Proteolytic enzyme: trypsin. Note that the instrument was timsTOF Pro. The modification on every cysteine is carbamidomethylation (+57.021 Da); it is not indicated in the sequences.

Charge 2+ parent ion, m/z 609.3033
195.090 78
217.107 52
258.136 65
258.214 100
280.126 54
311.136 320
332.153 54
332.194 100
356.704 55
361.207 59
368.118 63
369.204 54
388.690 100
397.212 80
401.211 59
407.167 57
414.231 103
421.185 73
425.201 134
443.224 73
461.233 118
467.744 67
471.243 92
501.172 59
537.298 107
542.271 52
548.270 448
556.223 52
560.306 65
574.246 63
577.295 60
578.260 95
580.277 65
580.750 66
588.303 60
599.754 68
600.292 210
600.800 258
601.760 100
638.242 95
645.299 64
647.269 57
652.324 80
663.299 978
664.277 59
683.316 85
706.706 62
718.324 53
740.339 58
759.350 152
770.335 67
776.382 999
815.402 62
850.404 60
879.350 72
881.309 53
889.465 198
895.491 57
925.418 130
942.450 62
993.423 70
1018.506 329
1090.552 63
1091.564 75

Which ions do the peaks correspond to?
311.136 is b3-H2O | 332.153 is y6++ | 332.194 is y3 | 388.690 is y7++ | 425.201 is b4-NH3 | 443.224 is y4-H2O | 461.233 is y4 | 537.298 is b5-H2O | 548.270 is y5 | 600.292 is p-H2O++ | 600.800 is p-NH3++ | 652.324 is b6-H2O | 663.299 is y6 | 740.339 is b7-NH3 | 759.350 is y7-NH3 | 776.382 is y7 | 889.465 is y8 | 925.418 is b9-H2O | 1018.506 is y9

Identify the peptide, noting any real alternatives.
QAEILDSEGQK, confident, 99%